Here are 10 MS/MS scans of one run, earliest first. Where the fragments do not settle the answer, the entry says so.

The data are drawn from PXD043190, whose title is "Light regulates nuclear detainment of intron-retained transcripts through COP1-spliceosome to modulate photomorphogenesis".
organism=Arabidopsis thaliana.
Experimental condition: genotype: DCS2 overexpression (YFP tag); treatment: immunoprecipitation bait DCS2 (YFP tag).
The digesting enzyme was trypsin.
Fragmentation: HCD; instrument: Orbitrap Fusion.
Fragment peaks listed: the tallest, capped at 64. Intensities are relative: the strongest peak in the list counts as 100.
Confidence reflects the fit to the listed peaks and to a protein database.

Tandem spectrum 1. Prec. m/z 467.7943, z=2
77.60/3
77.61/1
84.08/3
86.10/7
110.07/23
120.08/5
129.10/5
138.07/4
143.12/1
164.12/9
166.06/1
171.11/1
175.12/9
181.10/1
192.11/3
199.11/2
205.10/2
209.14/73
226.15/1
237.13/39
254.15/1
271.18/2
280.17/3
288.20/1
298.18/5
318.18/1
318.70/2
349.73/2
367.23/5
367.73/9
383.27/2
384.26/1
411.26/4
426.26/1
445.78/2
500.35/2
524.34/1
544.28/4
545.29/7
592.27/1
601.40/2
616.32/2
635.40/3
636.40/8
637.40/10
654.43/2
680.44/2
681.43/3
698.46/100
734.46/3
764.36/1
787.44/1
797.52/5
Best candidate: HVPTVILR (near certain)
Order not shown by the fragments: V5-I6
Fragment annotation: L/I immonium at 86.10, H immonium at 110.07, internal PT-CO at 171.11, y1 at 175.12, internal PT-H2O at 181.10, internal PT at 199.11, a2 at 209.14, b2 at 237.13, y2-NH3 at 271.18, internal VPT-H2O at 280.17, y2 at 288.20, internal VPT at 298.18, y6++ at 349.73, y3-NH3 at 384.26, internal PTVI at 411.26, y4 at 500.35, internal PTVIL at 524.34, y5 at 601.40, y6-H2O at 680.44, y6-NH3 at 681.43, y6 at 698.46, y7 at 797.52

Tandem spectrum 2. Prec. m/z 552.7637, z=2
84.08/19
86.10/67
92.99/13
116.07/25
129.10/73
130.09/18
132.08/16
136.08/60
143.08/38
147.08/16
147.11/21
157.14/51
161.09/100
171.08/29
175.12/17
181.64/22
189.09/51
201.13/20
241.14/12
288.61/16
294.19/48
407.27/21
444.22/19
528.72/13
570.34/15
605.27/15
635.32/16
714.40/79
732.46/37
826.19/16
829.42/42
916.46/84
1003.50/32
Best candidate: TSSDGSYLFK (near certain)
Order not shown by the fragments: G5-S6
Fragment annotation: K-NH3 immonium at 84.08, L/I immonium at 86.10, y1-H2O at 129.10, y1-NH3 at 130.09, Y immonium at 136.08, y1 at 147.11, a2 at 161.09, b2-H2O at 171.08, b2 at 189.09, y2 at 294.19, y3 at 407.27, y4 at 570.34, y6 at 714.40, y7 at 829.42, y8 at 916.46, y9 at 1003.50

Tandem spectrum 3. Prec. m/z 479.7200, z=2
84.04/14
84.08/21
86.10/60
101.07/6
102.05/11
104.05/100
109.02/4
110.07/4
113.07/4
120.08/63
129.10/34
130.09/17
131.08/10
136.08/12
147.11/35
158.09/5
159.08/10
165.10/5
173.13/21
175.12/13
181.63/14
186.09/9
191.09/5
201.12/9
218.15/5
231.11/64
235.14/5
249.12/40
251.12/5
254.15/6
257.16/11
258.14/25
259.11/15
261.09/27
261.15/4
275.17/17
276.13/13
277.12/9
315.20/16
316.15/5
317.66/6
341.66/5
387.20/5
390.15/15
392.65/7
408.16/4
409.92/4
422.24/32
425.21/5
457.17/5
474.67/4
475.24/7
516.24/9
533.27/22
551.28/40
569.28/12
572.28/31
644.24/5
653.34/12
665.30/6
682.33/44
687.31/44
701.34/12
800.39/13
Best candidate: EFMEFQK (near certain)
Order not shown by the fragments: E1-F2
Fragment annotation: E-H2O immonium at 84.04, K-NH3 immonium at 84.08, Q immonium at 101.07, a1 at 102.05, M immonium at 104.05, F immonium at 120.08, y1-H2O at 129.10, y1-NH3 at 130.09, y1 at 147.11, a2 at 249.12, y2-H2O at 257.16, y2-NH3 at 258.14, b2-H2O at 259.11, internal ME at 261.09, y2 at 275.17, internal FQ at 276.13, b2 at 277.12, y5++ at 341.66, b3-H2O at 390.15, b3 at 408.16, y3 at 422.24, y4-H2O at 533.27, y4 at 551.28, y5-NH3 at 665.30, y5 at 682.33

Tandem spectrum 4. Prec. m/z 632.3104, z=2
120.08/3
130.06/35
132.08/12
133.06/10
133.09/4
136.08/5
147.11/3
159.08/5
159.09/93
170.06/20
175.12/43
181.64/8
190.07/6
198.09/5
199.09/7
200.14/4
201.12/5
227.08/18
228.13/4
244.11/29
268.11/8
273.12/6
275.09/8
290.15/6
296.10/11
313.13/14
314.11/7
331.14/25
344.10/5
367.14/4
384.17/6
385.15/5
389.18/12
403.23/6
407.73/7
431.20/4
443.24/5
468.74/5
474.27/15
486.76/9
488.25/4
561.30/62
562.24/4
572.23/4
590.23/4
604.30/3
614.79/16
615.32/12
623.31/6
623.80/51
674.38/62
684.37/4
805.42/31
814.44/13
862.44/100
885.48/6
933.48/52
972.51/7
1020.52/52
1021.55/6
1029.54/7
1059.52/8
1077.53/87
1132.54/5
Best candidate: WGSAGMISAIDR (near certain)
Organism: Arabidopsis thaliana | Order not shown by the fragments: none
Fragment annotation: internal SA at 159.08, W immonium at 159.09, y1 at 175.12, internal IS at 201.12, b2 at 244.11, y2-NH3 at 273.12, y2 at 290.15, b3-H2O at 313.13, b3 at 331.14, b4-H2O at 384.17, internal GMIS at 389.18, y3 at 403.23, y4 at 474.27, y5 at 561.30, a6 at 562.24, b6-H2O at 572.23, b6 at 590.23, parent-H2O++ at 623.31, parent-NH3++ at 623.80, y6 at 674.38, y7 at 805.42, y8 at 862.44, y9 at 933.48, y10 at 1020.52, y11-H2O at 1059.52, y11 at 1077.53

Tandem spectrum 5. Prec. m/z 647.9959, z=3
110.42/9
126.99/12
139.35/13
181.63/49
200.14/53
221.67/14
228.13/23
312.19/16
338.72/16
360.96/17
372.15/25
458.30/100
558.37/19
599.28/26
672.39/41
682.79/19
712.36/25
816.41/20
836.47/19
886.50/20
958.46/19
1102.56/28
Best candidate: NINEQLQTDDVDVPLTK (very likely)
Order not shown by the fragments: N1-I2, N3-Q5, T8-V11, D12-V13, P14-K17
Fragment annotation: a2 at 200.14, b2 at 228.13, internal PLT at 312.19, internal NEQ at 372.15, y4 at 458.30, b5 at 599.28, y6 at 672.39, b6 at 712.36, y10 at 1102.56

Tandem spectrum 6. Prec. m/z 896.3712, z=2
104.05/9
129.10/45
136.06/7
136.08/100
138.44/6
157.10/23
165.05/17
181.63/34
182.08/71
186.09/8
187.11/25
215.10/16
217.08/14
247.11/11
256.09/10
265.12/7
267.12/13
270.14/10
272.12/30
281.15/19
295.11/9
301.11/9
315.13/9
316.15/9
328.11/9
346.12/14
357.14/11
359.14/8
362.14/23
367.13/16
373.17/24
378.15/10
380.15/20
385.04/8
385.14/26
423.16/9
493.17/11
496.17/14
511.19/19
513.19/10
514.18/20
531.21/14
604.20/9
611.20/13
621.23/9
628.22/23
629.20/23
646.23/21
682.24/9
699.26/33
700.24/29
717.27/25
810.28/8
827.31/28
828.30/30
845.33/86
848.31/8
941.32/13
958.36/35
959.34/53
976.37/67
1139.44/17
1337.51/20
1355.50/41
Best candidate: QGDTEDAQMYTDVGVY (near certain)
Organism: Arabidopsis thaliana | Order not shown by the fragments: Q1-G2, T4-E5, T11-D12, V13-G14
Fragment annotation: M immonium at 104.05, internal VG-CO at 129.10, Y immonium at 136.08, internal VG at 157.10, y1 at 182.08, b2 at 186.09, internal DV-CO at 187.11, internal DV at 215.10, internal DT at 217.08, internal YT-H2O at 247.11, internal YT at 265.12, internal MY-CO at 267.12, internal DVG at 272.12, y2 at 281.15, internal MY at 295.11, b3 at 301.11, internal DAQ at 315.13, internal TDV at 316.15, internal DTE-H2O at 328.11, internal DTE at 346.12, internal YTD-H2O at 362.14, internal TDVG at 373.17, internal YTD at 380.15, b4-NH3 at 385.14, internal MYTD at 511.19, b5-H2O at 513.19, b5-NH3 at 514.18, b5 at 531.21, b6-H2O at 628.22, b6-NH3 at 629.20, b6 at 646.23, b7-H2O at 699.26, b7-NH3 at 700.24, b7 at 717.27, b8-H2O at 827.31, b8-NH3 at 828.30, b8 at 845.33, b9-H2O at 958.36, b9-NH3 at 959.34, b9 at 976.37, b10 at 1139.44, b12-H2O at 1337.51, b12 at 1355.50

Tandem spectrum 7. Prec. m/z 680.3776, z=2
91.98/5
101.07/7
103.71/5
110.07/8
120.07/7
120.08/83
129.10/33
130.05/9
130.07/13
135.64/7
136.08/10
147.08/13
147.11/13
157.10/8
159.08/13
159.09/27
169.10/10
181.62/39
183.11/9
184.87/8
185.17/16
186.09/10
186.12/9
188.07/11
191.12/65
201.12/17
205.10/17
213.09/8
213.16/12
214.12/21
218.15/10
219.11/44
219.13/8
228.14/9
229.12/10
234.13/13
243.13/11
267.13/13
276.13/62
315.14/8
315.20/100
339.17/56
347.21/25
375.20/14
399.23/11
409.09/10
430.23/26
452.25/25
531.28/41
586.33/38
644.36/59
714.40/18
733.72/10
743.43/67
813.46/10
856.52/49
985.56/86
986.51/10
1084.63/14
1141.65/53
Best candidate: AFGVELVLTDPAK (near certain)
Order not shown by the fragments: A1-F2
Fragment annotation: F immonium at 120.08, y1-H2O at 129.10, y1 at 147.11, internal GV at 157.10, internal PA at 169.10, internal LV-CO at 185.17, a2 at 191.12, y2-NH3 at 201.12, internal FG at 205.10, internal LV at 213.16, y2 at 218.15, b2 at 219.11, internal VE at 229.12, internal EL at 243.13, b3 at 276.13, y3 at 315.20, a4 at 347.21, b4 at 375.20, internal GVEL at 399.23, y4 at 430.23, y5 at 531.28, y6 at 644.36, y7 at 743.43, y8 at 856.52, y9 at 985.56, y10 at 1084.63, y11 at 1141.65

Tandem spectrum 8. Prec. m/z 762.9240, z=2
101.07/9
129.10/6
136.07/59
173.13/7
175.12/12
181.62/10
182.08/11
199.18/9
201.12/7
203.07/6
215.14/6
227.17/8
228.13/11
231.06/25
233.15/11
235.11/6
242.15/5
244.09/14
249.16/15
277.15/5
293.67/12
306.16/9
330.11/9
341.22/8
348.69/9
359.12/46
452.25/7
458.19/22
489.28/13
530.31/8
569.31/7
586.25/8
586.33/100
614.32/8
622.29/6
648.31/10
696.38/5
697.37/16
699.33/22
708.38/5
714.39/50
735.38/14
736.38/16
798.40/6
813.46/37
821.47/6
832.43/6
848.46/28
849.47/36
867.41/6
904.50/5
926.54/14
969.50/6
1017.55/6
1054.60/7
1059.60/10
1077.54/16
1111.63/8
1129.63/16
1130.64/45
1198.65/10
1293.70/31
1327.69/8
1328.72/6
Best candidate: ILENAGHLPLAYIT (toss-up)
Fragment annotation: Y immonium at 136.07, a2 at 199.18, y2-H2O at 215.14, b2 at 227.17, y2 at 233.15, b4-H2O at 452.25, b7 at 735.38, b8 at 848.46, b11-H2O at 1111.63, b11 at 1129.63

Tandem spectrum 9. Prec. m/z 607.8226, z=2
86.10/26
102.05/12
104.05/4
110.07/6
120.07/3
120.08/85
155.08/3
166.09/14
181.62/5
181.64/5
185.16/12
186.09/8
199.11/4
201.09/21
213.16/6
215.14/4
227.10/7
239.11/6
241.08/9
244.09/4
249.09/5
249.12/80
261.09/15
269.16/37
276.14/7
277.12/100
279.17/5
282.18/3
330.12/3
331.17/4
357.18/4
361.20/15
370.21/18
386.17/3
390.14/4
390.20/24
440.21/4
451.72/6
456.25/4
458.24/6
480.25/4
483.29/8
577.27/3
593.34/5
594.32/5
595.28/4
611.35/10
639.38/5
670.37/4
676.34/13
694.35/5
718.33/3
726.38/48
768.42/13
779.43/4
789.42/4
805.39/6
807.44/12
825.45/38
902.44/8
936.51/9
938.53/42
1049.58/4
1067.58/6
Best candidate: FELVDQLTHL (near certain)
Order not shown by the fragments: H9-L10
Fragment annotation: L/I immonium at 86.10, E immonium at 102.05, H immonium at 110.07, F immonium at 120.08, internal LV-CO at 185.16, internal LV at 213.16, internal LT at 215.14, internal TH at 239.11, internal DQ at 244.09, a2 at 249.12, y2 at 269.16, b2 at 277.12, internal DQL at 357.18, y3 at 370.21, b3 at 390.20, internal LVDQ at 456.25, y4 at 483.29, y5-H2O at 593.34, y5-NH3 at 594.32, y5 at 611.35, y6 at 726.38, y7-H2O at 807.44, y7 at 825.45, y8 at 938.53, y9 at 1067.58

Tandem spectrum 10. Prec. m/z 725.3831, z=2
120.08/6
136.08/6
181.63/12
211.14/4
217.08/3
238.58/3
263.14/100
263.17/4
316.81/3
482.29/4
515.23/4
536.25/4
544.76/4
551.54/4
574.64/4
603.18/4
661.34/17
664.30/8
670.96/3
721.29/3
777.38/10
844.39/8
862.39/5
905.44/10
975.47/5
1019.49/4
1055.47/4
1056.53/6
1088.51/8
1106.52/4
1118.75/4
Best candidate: SEYGGPGTLLVIPF (likely)
Fragment annotation: F immonium at 120.08, Y immonium at 136.08, internal IP at 211.14, b2 at 217.08, y2 at 263.14, internal PGTLL at 482.29, b9-H2O at 844.39, b9 at 862.39, b10 at 975.47, b11-H2O at 1056.53